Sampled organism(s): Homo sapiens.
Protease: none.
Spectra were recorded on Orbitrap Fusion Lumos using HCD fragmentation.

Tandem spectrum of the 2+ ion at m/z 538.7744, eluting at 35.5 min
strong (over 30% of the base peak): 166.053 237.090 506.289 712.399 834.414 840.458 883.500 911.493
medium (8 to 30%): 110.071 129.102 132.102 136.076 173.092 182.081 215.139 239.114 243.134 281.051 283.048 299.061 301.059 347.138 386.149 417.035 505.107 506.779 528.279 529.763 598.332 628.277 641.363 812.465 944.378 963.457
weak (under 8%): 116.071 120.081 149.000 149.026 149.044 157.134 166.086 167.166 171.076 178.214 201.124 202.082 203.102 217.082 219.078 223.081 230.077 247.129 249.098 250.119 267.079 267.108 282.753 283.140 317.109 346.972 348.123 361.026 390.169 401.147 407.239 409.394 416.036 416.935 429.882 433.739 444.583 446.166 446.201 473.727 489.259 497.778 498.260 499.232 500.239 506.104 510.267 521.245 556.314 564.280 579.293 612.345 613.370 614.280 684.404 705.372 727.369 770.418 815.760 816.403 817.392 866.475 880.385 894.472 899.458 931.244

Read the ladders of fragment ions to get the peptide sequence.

The neutral mass is 1075.534 Da for the 2+ precursor at m/z 538.7744.

With water plus a proton (19.018) as the starting point, the y ladder from the C-terminus reads:
y1 166.053: +147.035 = M(+15.99)
y2 237.090: +71.037 = A
y(n) 705.372: +468.282 = a gap, left open
y(n) 834.414: +129.042 = E
y(n) 963.457: +129.043 = E
From the end of the y ladder to the whole peptide (MH+): 113.08 = L/I

b fragments, read from the N-terminus, starting with one proton (1.007):
b2 243.134: +242.127 = a gap (could be E + L/I, or K + N, in either order)
b4 528.279: +285.145 = a gap (could be E + R, or V + W, in either order)
b5 641.363: +113.084 = L/I
b6 712.399: +71.036 = A
b7 840.458: +128.059 = Q
b8 911.493: +71.035 = A
Gap from the last b ion to MH+ - H2O: 147.04 = M(+15.99)

Across the two ladders, b 528.279 to the complement of y 705.372: 156.10 = R

The peptide in the match is LEERLAQAM(+15.99), at 1075.533 Da by calculation. The mass differences alone cannot distinguish L from I.

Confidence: confident
Fragment assignments: y(1) 166.053, y(2)-CH4SO 173.092, a(2) 215.139, y(2)-H2O 219.078, y(2) 237.090, b(2) 243.134, y(3)-H2O 347.138, y(3)-NH3 348.123, b(4)-H2O 510.267, b(4) 528.279, parent-H2O^2 529.763, a(5) 613.370, b(5) 641.363, a(6) 684.404, y(6) 705.372, b(6) 712.399, y(7)-CH4SO 770.418, a(7) 812.465, y(7)-H2O 816.403, y(7)-NH3 817.392, y(7) 834.414, b(7) 840.458, a(8) 883.500, b(8)-NH3 894.472, y(8)-CH4SO 899.458, b(8) 911.493, y(8) 963.457